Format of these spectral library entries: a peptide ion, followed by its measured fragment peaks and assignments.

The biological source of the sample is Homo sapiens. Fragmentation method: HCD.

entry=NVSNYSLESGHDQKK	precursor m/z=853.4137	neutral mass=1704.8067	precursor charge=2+
Peak,ProductMz,Relative intensity,assignment
1,186.124,100,a2
2,243.109,79,
3,746.856,76,y13 2+
4,1128.567,69,y10
5,214.119,67,b2
6,844.903,59,precursor-NH3 2+
7,1020.503,53,
8,799.411,46,y7
9,1492.719,42,y13
10,1463.738,37,
11,1052.538,35,
12,226.083,35,
13,1493.698,33,
14,928.456,31,y8
15,1041.533,31,y9
16,129.103,29,y1-H2O
17,1303.566,28,b12
18,132.077,26,
19,403.266,26,y3
20,202.083,25,SN internal
21,1291.640,25,y11
22,509.994,25,
23,518.297,23,y4
24,578.256,23,b5
25,1405.681,22,y12
26,910.439,21,y8-H2O
27,480.247,21,
28,836.386,20,
29,301.151,20,b3
30,712.376,19,y6
31,356.192,18,
32,1292.622,17,
33,738.347,17,y13-NH3 2+
34,844.394,16,precursor-H2O 2+
35,801.875,16,
36,147.113,15,y1
37,175.119,14,
38,838.407,14,
39,1406.661,14,
40,796.884,14,
41,415.194,14,b4
42,1221.570,13,
43,1332.606,13,
44,835.395,13,
45,929.440,13,
46,385.256,13,y3-H2O
47,365.146,13,SNY internal
48,283.140,13,b3-H2O
49,169.097,13,
50,397.182,12,b4-H2O
51,1134.546,12,
52,333.177,12,
53,732.377,12,
54,637.839,12,
55,752.859,12,
56,825.423,11,
57,141.102,11,
58,218.150,11,
59,951.481,11,
60,1231.605,11,
61,1160.551,11,
62,130.086,7,y1-NH3
63,637.326,7,
64,201.123,7,SL internal
65,275.207,7,y2
66,801.388,6,
67,703.333,6,y12 2+
68,982.456,6,
69,524.958,6,
70,1293.643,6,
71,889.407,6,b8-H2O
72,655.348,6,y5
73,1465.729,6,
74,226.118,6,
75,680.358,6,
76,412.219,6,
77,1431.583,6,
78,796.389,5,y14 2+
79,550.263,5,a5
80,209.055,5,
81,653.302,5,
82,575.277,5,
83,339.166,5,
84,1223.574,5,
85,115.050,5,
86,625.327,5,
87,726.308,5,
88,733.353,5,
89,1273.659,5,
90,646.311,5,y11 2+
91,1151.606,5,
92,136.076,5,immonium Y
93,483.253,5,
94,752.604,5,
95,564.784,5,y10 2+
96,127.087,5,
97,789.369,5,
98,120.081,5,
99,792.861,5,
100,743.329,5,
END
Chance of being right: 99%

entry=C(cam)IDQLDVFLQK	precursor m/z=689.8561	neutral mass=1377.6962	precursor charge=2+
Peak,ProductMz,Relative intensity,assignment
1,246.127,100,a2
2,1105.589,27,y9
3,120.081,23,immonium F
4,274.122,18,b2
5,655.388,17,
6,133.043,14,a1
7,136.076,14,
8,535.325,14,y4
9,147.113,14,y1
10,272.173,13,
11,749.423,13,y6
12,129.102,13,y1-H2O
13,388.256,12,y3
14,110.072,12,
15,862.509,12,y7
16,101.071,11,immonium Q
17,242.150,10,QL internal
18,592.819,10,
19,275.170,10,y2
20,229.100,9,
21,389.148,9,b3
22,258.145,9,y2-NH3
23,175.119,9,
24,102.055,8,
25,1202.595,8,
26,969.546,8,
27,244.093,7,DQ internal
28,634.389,7,y5
29,485.282,7,
30,768.473,7,
31,374.120,7,
32,245.076,7,
33,263.103,7,
34,274.188,6,
35,235.108,6,
36,130.087,6,y1-NH3
37,155.118,6,
38,406.178,6,
39,575.208,6,
40,973.526,5,y8-NH3
41,183.112,5,
42,472.204,5,DQLD internal
43,201.105,5,
44,1184.623,5,
45,257.161,5,y2-H2O
46,571.272,5,
47,161.038,5,
48,601.805,5,
49,215.140,5,
50,371.192,5,
51,855.498,5,
52,243.135,5,
53,357.176,4,IDQ internal
54,517.294,4,
55,392.145,3,
56,197.129,3,
57,990.554,3,y8
58,593.225,3,
59,345.225,3,
60,831.412,3,
61,201.124,3,ID-CO internal
62,261.157,3,FL internal
63,362.171,3,DVF internal
64,875.468,3,
65,750.415,3,
66,215.103,3,DV internal
67,213.087,3,
68,517.213,3,b4
69,1135.541,3,
70,718.337,2,
71,212.103,2,
72,229.120,2,ID internal
73,649.352,2,
74,992.507,2,
75,704.320,2,
76,1007.506,2,
77,763.330,2,
78,183.148,2,
79,776.399,2,
80,329.182,2,
81,482.224,2,
82,389.212,2,
83,1218.675,2,y10
84,657.405,2,
85,648.341,2,
86,745.310,2,b6
87,143.118,2,
88,131.118,2,
89,826.378,2,b7-H2O
90,593.808,2,
91,371.236,2,
92,141.102,2,
93,543.279,2,
94,839.402,2,
95,497.272,2,
96,1089.535,2,
97,901.435,2,
98,638.323,2,
99,207.112,2,
100,257.096,2,
END
Chance of being right: 99%

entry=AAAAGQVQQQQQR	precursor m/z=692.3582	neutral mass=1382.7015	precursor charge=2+
Peak,ProductMz,Relative intensity,assignment
1,815.414,100,y6
2,1099.560,93,y9
3,214.119,83,b3
4,143.082,75,b2
5,914.481,67,y7
6,687.354,44,y5
7,257.125,32,QQ internal
8,559.295,31,y4
9,1170.598,30,y10
10,285.157,30,b4
11,431.238,30,y3
12,271.142,26,AAAG internal
13,175.120,22,y1
14,169.098,21,
15,1082.538,21,y9-NH3
16,429.090,19,
17,1042.548,18,y8
18,798.394,17,y6-NH3
19,303.179,16,y2
20,423.527,15,
21,359.207,15,
22,464.205,14,
23,200.104,14,AAG internal
24,492.252,14,
25,412.279,13,
26,628.261,13,
27,369.990,13,
28,269.429,12,
29,678.995,11,
30,1279.325,11,
31,860.378,11,
32,153.016,11,
33,706.338,11,
34,1041.143,11,
35,240.134,11,
36,295.555,11,
37,1195.798,11,
38,161.370,10,
39,710.836,10,
40,328.163,10,AAGQ internal
41,540.350,10,
42,646.931,10,
43,465.827,10,
44,177.356,10,
45,614.435,10,
46,553.211,10,
47,186.124,10,a3
48,288.651,10,
49,168.072,9,
50,158.803,9,
51,334.335,9,
52,165.126,9,
53,158.743,9,
54,163.655,9,
55,132.541,9,
56,333.731,9,
57,163.123,9,
58,186.089,9,GQ internal
59,156.267,8,
60,420.044,8,
61,153.623,8,
62,410.746,8,
63,120.798,8,
64,136.392,8,
END
Chance of being right: 99%

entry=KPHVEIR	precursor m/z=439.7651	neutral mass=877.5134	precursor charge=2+
Peak,ProductMz,Relative intensity,assignment
1,750.427,100,y6
2,653.375,97,y5
3,327.191,95,y5 2+
4,375.717,82,y6 2+
5,288.204,66,y2
6,516.315,64,y4
7,129.103,53,
8,649.405,46,
9,226.156,42,b2
10,203.103,40,
11,235.120,35,PH internal
12,430.760,32,precursor-H2O 2+
13,231.098,25,
14,175.119,25,y1
15,417.247,25,y3
16,110.072,20,immonium H
17,143.118,19,
18,209.126,17,b2-NH3
19,536.321,14,
20,237.136,12,HV internal
21,171.114,12,
22,345.205,11,b3-H2O
23,276.171,11,
24,778.451,10,
25,463.231,9,PHVE internal
26,166.062,8,
27,143.082,8,
28,216.135,8,
29,115.087,8,
30,348.168,7,HVE-H2O internal
31,207.126,7,PH-CO internal
32,140.071,7,
33,185.092,7,
34,366.179,7,HVE internal
35,375.206,6,
36,168.066,6,
37,228.135,6,
38,128.082,6,
39,591.325,6,b5
40,181.134,6,
41,380.716,6,
42,576.315,6,PHVEI internal
43,422.278,5,
44,147.113,5,
45,334.188,5,PHV internal
46,242.151,5,
47,636.350,5,y5-NH3
48,733.401,5,y6-NH3
49,169.098,5,
50,275.209,5,
51,399.237,5,y3-H2O
52,479.262,5,HVEI internal
53,165.139,4,
54,130.086,4,
55,519.293,4,
56,422.742,4,
57,573.312,4,b5-H2O
58,332.177,4,
59,748.406,4,
60,197.129,4,
61,158.093,3,y1-NH3
62,313.187,3,
63,208.145,2,b2-H2O
64,521.293,2,
65,765.400,2,
66,382.210,2,
67,271.178,2,y2-NH3
68,430.240,2,
69,229.119,2,VE internal
70,663.360,2,
71,234.124,2,
72,262.119,2,
73,764.412,2,
74,637.362,2,
75,159.077,2,
76,325.209,2,
77,183.150,2,
78,116.071,2,
79,363.214,2,b3
80,503.795,2,
81,720.408,2,
82,421.221,2,
83,540.354,2,
84,205.109,2,
85,197.092,2,
86,162.103,2,
87,379.194,2,
88,354.696,2,
89,366.712,2,y6-H2O 2+
90,429.741,2,
91,373.190,2,
92,170.045,2,
93,213.088,1,
94,198.124,1,
95,462.285,1,b4
96,342.215,1,
97,760.439,1,
98,141.103,1,
99,233.105,1,
100,704.417,1,b6
END
Chance of being right: 99%

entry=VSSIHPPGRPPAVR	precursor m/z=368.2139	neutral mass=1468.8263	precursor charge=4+
Peak,ProductMz,Relative intensity,assignment
1,473.783,100,y9 2+
2,110.072,43,immonium H
3,425.260,16,y8 2+
4,542.312,16,y10 2+
5,361.877,11,y10 3+
6,457.594,11,y13 3+
7,175.119,9,y1
8,465.270,8,y9-NH3 2+
9,539.328,7,y5
10,397.219,6,
11,316.191,6,y9 3+
12,159.113,5,a2
13,425.211,4,SSIH internal
14,338.181,3,SIH internal
15,251.151,3,IH internal
16,464.778,3,
17,416.739,3,y8-NH3 2+
18,235.120,3,HP internal
19,173.129,3,
20,451.591,3,
21,320.171,3,SIH-H2O internal
22,598.853,2,y11 2+
23,355.874,2,
24,175.072,2,SS internal
25,408.232,2,PPGR internal
26,832.479,2,y8-NH3
27,187.107,2,b2
28,772.447,2,
29,120.081,2,
30,376.727,2,y7 2+
31,445.587,2,
32,444.263,2,
33,599.347,2,
34,533.806,2,
35,166.061,2,
END
Chance of being right: 99%